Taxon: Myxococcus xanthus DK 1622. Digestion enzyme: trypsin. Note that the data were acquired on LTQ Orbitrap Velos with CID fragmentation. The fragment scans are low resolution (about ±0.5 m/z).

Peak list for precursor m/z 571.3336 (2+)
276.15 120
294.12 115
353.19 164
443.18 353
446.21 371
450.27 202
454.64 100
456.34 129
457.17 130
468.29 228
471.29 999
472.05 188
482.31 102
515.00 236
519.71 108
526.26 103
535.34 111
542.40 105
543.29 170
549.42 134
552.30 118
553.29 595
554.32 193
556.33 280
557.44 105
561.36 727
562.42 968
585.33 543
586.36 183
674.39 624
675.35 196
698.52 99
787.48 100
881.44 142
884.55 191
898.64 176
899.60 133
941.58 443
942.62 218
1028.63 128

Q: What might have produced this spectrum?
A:
  LSGPILDGITR, probability 99%

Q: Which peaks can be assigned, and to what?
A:
276.15: y2
443.18: y8^2
446.21: y4
450.27: b5-H2O
468.29: b5
471.29: y9^2
515.00: y10^2
543.29: y5-H2O
561.36: y5
562.42: p-H2O^2
674.39: y6
675.35: y6 isotope
787.48: y7
884.55: y8
941.58: y9
942.62: y9 isotope
1028.63: y10

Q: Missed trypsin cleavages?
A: Count: 0.

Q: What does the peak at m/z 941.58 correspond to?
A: The m/z 941.58 peak is y9, meaning the last 9 residues (GPILDGITR), charge 1+.

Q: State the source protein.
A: Branched-chain-amino-acid aminotransferase (ilvE, Q1D827), residues 221 to 231.